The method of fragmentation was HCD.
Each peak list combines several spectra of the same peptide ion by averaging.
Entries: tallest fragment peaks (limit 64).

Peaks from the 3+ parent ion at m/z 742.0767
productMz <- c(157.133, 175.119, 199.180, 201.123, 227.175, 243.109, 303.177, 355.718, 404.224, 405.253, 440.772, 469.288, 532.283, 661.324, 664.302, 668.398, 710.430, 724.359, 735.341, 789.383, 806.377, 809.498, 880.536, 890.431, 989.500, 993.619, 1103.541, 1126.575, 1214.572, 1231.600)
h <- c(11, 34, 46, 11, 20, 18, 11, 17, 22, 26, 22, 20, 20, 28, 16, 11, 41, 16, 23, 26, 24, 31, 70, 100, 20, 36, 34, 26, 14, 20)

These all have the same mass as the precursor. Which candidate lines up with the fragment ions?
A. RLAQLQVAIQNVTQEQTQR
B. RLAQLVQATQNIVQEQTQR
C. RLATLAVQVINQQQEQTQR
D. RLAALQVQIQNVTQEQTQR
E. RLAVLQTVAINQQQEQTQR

Choice A (RLAQLQVAIQNVTQEQTQR).

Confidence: 99%
Annotated peaks: 175.119 y1 | 201.123 internal VT | 243.109 internal QN | 303.177 y2 | 355.718 b6²⁺ | 404.224 y3 | 405.253 b7²⁺ | 440.772 b8²⁺ | 469.288 b4 | 532.283 y4 | 661.324 y5 | 710.430 b6 | 789.383 y6 | 809.498 b7 | 880.536 b8 | 890.431 y7 | 989.500 y8 | 993.619 b9 | 1103.541 y9 | 1214.572 y10-NH3 | 1231.600 y10